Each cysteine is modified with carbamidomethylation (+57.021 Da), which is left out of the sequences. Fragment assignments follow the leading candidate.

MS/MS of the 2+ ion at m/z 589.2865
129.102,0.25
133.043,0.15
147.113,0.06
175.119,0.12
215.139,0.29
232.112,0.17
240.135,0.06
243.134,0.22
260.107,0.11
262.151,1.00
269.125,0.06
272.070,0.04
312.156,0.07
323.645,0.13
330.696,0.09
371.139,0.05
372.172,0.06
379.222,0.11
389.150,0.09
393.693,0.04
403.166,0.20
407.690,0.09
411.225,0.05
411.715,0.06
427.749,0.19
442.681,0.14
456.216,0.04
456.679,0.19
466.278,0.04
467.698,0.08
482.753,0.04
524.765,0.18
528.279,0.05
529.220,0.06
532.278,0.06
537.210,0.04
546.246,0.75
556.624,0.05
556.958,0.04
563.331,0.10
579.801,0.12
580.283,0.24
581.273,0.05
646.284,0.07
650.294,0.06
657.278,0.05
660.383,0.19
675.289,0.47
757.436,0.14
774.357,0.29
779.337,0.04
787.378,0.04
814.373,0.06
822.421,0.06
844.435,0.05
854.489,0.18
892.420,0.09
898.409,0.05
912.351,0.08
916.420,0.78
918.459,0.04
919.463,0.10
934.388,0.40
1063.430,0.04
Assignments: 262.151 (y2), 916.420 (b7), 580.283 (parent-H2O++), 524.765 (y8++), 133.043 (immonium C(cam)), 175.119 (y1), 892.420 (y7), 389.150 (LCD internal), 650.294 (y5), 269.125 (b2-NH3), 528.279 (b4), 898.409 (b7-H2O), 779.337 (y6), 537.210 (y4)
Candidate sequences:
- ERLELCDSR, probability 99%
Molecular formula: C46H80N16O18S
Explained intensity: 32%
Cleavages seen: 7 of 8
Order not shown by the fragments: C6-D7
Likely interfering peptide: LECVEPNCR, charge 2, m/z 588.76; its peaks: 243.134 (b2), 403.166 (b3), 546.246 (y4), 675.289 (y5), 774.357 (y6), 934.388 (y7), 1063.430 (y8)

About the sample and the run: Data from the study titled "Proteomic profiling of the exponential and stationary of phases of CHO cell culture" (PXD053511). Species of origin: Cricetulus griseus. Conditions of this sample: strain: CHO-K1GS (non-antibody producing); material: cell pellet; medium: CD FortiCHO with 4 mM L-glutamine; treatment: cycloheximide before harvest; dose: 100 µg/ml for 5 min; time: 96 h (exponential phase). Enzyme used for proteolysis: trypsin. Run on Orbitrap Eclipse, fragmented with HCD.